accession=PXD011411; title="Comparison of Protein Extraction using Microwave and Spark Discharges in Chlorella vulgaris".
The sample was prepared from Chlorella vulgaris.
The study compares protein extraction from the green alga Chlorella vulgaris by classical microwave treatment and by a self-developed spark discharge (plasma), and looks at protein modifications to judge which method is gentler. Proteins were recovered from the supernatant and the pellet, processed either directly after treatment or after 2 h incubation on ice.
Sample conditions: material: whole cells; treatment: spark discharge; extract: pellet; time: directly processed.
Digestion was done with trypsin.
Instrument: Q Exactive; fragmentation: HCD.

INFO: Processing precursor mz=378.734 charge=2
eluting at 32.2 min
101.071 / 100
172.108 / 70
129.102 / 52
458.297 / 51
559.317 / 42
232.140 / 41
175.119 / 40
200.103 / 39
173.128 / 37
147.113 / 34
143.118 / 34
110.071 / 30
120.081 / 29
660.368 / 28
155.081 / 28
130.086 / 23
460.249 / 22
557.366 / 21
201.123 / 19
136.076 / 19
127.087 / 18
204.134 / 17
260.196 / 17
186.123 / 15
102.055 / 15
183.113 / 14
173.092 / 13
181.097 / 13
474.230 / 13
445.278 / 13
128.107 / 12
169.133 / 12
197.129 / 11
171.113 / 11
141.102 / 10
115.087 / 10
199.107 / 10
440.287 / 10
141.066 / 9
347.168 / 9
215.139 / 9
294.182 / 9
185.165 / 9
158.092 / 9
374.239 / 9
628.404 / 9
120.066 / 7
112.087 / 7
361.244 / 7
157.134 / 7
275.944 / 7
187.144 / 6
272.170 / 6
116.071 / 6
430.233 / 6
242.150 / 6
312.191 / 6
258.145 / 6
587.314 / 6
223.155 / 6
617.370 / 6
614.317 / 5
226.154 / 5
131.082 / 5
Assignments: 147.113: y1 +K, 260.196: y2 +L, 361.244: y3 +T, 458.297: y4 +P, 557.366: y5 +V, 628.404: y6 +A, 200.103: b2 +[+57.0215]-AA, 129.102: y1-18, 130.086: y1-17, 440.287: y4-18, 101.071: a1, 172.108: a2, 294.182: int. PTL-18, 312.191: int. PTL
Possible peptides:
  [+57.0215]-AAVPTLK (confidence 0.85)
  another sequence or form (confidence 0.15)
PTMs: carbamidomethylation on the N-terminus | Formula: C34H61N9O10 | Intensity explained: 38% | Bonds covered: 6 of 6 | Source protein: Phosphoglycerate kinase (D9Q98_003661, A0A9D4TT17) | Location: 107-113 | Taxon: Chlorella vulgaris | Measured neutral mass: 755.453 Da | Stretches of unproven order: none